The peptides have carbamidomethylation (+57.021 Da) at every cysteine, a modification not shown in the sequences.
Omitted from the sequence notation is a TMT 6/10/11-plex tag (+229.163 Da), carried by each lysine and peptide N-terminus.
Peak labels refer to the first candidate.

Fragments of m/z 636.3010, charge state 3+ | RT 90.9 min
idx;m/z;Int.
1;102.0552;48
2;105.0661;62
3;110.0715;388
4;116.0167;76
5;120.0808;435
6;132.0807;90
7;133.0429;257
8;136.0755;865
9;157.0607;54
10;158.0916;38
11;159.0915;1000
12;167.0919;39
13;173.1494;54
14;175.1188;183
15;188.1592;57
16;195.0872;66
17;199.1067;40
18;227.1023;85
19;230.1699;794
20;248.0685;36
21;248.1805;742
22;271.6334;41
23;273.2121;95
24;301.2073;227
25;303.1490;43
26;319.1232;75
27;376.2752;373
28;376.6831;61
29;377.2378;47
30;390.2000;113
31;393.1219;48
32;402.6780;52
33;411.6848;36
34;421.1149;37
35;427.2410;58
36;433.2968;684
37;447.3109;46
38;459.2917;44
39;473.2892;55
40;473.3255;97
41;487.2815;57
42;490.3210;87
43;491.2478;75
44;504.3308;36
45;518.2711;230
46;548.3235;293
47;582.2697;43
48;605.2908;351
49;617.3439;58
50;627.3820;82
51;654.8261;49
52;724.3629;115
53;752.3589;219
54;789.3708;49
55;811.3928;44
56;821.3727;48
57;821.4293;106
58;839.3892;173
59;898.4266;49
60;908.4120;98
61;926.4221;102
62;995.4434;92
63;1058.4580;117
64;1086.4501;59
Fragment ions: imm F at 120.0808, imm C(cam) at 133.0429, imm W at 159.0915, cleaved tag at 230.1699, internal SC at 248.0685, y1 at 376.2752, b1 at 390.2000, y2 at 433.2968, b2 at 491.2478, y3 at 548.3235, b3 at 605.2908, y4-H2O at 617.3439, a4 at 724.3629, b4 at 752.3589, a5 at 811.3928, b5-H2O at 821.3727, y5 at 821.4293, b5 at 839.3892, a6 at 898.4266, b6-H2O at 908.4120, b6 at 926.4221, a7 at 1058.4580, b7 at 1086.4501
Potential peptides:
- CTNFSSCWSDGK: 99%
Modifications: only the fixed ones
Chemical formula: C75[13C]8H125N19[15N]2O26S2
Precursor error: +3.0 ppm
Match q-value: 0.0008
From protein: Microtubule-actin cross-linking factor 1, isoforms 1/2/3/4 (Macf1, Q9QXZ0)
Location: 216-227
Organism: Mus musculus
Order taken from the database: W8-S9

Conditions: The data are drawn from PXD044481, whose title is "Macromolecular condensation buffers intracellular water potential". Taxonomy: Mus musculus. The sample: material: primary lung fibroblasts; tmt channels: control, hypoosmotic, hyperosmotic, low temperature, high temperature (duplicates) mixed in one run. Enzymatic digestion was performed using trypsin. The mass spectrometer used was Q Exactive, with HCD as the fragmentation method.